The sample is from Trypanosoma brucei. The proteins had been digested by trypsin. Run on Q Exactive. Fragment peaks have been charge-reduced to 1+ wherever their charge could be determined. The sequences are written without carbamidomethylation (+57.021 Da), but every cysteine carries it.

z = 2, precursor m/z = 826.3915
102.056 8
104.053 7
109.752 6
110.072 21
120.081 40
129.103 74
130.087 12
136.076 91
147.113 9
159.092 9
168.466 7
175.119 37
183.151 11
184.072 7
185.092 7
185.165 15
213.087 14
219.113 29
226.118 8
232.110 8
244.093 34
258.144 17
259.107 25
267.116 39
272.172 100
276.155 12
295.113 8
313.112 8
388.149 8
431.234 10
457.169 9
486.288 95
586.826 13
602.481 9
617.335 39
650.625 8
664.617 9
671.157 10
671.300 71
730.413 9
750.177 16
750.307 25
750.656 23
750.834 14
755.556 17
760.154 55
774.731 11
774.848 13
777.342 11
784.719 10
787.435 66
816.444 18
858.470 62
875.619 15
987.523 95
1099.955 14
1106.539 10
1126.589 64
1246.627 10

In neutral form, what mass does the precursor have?
1650.768 Da, from (m/z − 1.00728) × 2.

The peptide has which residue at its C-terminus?
Arginine, i.e. R.

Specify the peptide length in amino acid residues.
Number of residues: 15.

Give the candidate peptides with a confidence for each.
  EFECVEAGIASNAVR: secure, 99%

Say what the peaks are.
* 102.056 = a1
* 120.081 = immonium F
* 175.119 = y1
* 259.107 = b2-H2O
* 388.149 = b3-H2O
* 617.335 = y6
* 730.413 = y7
* 787.435 = y8
* 858.470 = y9
* 987.523 = y10
* 1246.627 = y12